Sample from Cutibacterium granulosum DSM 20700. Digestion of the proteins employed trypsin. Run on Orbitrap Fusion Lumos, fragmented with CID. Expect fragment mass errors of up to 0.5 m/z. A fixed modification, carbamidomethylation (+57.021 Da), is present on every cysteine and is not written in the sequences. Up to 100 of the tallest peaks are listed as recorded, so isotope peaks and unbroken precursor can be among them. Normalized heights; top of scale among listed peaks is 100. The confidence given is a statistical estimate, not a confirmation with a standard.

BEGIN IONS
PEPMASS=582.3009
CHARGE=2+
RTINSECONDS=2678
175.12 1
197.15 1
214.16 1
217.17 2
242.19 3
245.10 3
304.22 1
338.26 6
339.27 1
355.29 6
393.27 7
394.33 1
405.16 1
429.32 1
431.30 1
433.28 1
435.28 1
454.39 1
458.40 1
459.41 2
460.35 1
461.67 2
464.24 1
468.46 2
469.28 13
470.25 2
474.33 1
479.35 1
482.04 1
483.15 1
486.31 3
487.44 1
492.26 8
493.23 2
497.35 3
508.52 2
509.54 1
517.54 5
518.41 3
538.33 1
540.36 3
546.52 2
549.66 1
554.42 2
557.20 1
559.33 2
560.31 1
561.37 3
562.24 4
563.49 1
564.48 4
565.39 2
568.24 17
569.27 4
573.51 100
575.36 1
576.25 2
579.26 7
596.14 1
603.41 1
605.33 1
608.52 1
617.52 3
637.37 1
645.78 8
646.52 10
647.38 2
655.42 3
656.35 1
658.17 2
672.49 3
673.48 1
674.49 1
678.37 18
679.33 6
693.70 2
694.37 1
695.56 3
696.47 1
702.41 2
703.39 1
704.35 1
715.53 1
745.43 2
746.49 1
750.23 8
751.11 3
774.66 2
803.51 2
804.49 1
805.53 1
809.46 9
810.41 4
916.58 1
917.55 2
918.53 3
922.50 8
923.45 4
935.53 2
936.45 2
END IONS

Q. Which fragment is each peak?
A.
492.26  y4
579.26  y5 +S
678.37  y6 +V
809.46  y7 +M
922.50  y8 +L
242.19  b2 +QL
355.29  b3 +L
486.31  b4 +M
672.49  b6 +VS
561.37  y5-H2O
562.24  y5-NH3
338.26  b3-NH3
469.28  b4-NH3
568.24  b5-NH3
655.42  b6-NH3
573.51  p-H2O^2
470.25  b4-NH3+i
487.44  b4+i
493.23  y4+i
569.27  b5-NH3+i
656.35  b6-NH3+i
673.48  b6+i
679.33  y6+i
810.41  y7+i
923.45  y8+i

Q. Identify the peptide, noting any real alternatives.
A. QLLMVSGMER
Confidence in the match: almost certain
Could also be: none in contention

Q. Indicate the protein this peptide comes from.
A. Aspartate--tRNA(Asp/Asn) ligase (aspS, U1FEL5), residues 201 to 210.